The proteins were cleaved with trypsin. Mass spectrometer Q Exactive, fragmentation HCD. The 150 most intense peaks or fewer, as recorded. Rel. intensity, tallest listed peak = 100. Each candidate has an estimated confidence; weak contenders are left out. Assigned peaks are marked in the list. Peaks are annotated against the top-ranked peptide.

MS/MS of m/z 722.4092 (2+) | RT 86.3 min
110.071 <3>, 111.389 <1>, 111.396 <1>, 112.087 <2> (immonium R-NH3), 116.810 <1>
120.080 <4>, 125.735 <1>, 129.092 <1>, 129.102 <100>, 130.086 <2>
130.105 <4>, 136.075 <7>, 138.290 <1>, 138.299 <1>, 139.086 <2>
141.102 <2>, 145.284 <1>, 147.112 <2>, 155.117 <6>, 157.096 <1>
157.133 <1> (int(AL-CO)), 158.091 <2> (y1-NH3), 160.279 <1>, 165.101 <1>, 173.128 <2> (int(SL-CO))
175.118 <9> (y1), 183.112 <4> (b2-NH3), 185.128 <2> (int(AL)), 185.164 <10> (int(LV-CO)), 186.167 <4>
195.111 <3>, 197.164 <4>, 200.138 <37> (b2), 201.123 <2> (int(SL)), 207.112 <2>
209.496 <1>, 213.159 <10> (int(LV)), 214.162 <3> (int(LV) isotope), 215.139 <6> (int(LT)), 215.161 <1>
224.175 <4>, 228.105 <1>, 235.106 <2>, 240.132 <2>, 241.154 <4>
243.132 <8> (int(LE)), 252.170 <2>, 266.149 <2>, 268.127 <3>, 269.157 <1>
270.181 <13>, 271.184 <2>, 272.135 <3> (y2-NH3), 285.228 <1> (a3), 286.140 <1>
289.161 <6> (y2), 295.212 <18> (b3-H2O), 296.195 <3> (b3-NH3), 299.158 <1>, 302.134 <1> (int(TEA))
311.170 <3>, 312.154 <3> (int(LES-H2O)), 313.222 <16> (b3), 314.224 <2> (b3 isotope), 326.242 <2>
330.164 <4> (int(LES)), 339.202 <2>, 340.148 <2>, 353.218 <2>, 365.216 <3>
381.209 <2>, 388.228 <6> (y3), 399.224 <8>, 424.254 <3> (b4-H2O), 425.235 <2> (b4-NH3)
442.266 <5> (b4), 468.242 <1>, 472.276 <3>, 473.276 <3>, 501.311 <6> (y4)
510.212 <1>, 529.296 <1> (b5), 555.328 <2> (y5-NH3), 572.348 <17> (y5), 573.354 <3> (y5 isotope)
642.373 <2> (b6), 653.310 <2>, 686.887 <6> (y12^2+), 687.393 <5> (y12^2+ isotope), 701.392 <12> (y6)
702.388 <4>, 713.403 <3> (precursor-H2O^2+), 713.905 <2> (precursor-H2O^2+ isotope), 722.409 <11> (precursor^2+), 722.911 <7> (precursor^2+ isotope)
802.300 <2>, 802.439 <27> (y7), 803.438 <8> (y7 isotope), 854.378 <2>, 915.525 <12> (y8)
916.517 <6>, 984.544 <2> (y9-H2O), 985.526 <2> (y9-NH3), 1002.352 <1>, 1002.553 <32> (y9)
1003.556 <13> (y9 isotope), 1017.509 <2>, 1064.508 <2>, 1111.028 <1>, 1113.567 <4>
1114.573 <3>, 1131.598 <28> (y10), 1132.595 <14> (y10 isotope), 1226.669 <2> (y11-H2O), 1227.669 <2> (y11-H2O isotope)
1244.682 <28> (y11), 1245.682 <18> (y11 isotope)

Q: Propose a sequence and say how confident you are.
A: AKLESLTEALVNR [very high]

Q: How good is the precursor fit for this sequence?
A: Compared with the calculated m/z (722.4119), the error amounts to -3.8 ppm.

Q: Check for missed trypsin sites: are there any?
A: The missed-cleavage count is 1, with no cut after K2.

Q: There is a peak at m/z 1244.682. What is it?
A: It is y11 at m/z 1244.682: the last 11 residues (LESLTEALVNR), charge 1+.